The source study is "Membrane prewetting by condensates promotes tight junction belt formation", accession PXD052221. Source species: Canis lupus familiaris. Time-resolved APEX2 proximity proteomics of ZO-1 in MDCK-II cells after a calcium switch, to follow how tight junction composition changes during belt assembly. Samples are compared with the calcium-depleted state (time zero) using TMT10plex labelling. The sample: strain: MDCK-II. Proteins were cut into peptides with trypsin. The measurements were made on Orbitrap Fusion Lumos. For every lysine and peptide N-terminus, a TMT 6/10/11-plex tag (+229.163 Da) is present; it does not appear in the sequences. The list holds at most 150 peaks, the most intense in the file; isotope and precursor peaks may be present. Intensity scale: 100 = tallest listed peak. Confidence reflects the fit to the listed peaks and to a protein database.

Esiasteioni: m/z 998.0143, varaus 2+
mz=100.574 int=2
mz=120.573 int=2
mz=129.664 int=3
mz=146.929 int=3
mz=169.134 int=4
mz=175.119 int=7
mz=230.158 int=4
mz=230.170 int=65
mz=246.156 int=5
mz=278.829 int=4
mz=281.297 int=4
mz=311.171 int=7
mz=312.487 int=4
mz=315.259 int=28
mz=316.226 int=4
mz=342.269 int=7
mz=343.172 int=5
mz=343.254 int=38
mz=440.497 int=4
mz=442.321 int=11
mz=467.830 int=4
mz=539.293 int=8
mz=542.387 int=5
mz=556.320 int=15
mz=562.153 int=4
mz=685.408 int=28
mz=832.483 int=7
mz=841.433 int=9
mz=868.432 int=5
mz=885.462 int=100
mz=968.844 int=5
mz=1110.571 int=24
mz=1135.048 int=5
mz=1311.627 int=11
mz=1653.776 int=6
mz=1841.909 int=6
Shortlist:
1) IVQDFYDPMTPVNAR | confident, 99%
Formula: C87[13C]4H140N21[15N]O26S
Precursor mass error: +0.3 ppm
Share of listed intensity explained: 79%
Bond coverage: 8 of 14
Order not fixed by the main ion series: Q3-D4, Y6-D7, P8-T10, P11-N13
Peak annotations:
175.119	y1
230.170	whole tag
246.156	y2
311.171	int(PVN)
315.259	a1
343.172	y3-NH3
343.254	b1
442.321	b2
539.293	y5-NH3
542.387	a3
556.320	y5
685.408	b4
832.483	b5
868.432	y8-NH3
885.462	y8
1110.571	b7